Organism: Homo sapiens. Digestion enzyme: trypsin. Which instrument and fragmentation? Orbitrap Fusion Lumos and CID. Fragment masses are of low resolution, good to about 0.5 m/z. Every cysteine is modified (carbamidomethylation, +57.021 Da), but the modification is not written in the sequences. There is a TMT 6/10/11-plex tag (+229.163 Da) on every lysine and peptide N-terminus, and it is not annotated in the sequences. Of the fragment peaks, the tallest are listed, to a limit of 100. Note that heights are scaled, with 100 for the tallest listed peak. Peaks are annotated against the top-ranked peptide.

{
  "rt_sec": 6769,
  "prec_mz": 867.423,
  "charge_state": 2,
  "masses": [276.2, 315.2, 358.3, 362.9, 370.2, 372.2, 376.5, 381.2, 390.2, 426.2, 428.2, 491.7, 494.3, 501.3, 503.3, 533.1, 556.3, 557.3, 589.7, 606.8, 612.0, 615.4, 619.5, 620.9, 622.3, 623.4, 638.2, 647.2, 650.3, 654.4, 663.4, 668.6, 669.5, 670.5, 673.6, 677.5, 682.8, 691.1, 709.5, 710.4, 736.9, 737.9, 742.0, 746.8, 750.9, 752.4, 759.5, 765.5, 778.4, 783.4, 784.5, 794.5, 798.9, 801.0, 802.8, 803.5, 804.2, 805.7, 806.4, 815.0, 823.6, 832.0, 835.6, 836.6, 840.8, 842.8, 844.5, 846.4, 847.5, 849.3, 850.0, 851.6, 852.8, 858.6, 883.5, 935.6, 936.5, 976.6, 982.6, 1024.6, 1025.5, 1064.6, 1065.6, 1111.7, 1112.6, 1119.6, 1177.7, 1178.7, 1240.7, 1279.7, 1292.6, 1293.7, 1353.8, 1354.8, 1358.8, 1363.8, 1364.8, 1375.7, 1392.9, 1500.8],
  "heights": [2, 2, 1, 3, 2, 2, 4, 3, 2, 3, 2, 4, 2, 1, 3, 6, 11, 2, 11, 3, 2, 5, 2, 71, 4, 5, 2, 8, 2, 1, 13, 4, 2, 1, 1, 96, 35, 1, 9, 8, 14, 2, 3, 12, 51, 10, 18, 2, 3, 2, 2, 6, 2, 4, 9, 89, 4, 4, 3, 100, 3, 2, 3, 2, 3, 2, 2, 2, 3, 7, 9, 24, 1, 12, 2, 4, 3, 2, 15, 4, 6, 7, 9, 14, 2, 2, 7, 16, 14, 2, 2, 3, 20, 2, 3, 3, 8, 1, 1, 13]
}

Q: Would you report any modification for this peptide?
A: No reportable modification.

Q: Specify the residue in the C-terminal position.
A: S = serine.

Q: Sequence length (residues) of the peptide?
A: Residue count: 12.

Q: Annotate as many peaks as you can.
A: 381.2 y3, 494.3 y4, 556.3 b7++, 615.4 b3, 620.9 b8++, 623.4 y5, 677.5 b9++, 750.9 b10++, 752.4 y6 or b4, 815.0 b11++, 823.6 a5, 851.6 b5, 852.8 b5 isotope, 858.6 p-H2O++, 982.6 b6 or y8, 1111.7 b7, 1112.6 b7 isotope, 1240.7 b8, 1353.8 b9, 1354.8 b9 isotope, 1358.8 y11-NH3, 1500.8 b10

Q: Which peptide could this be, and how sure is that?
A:
1) EQQHVMEELFQS - almost certain, 99%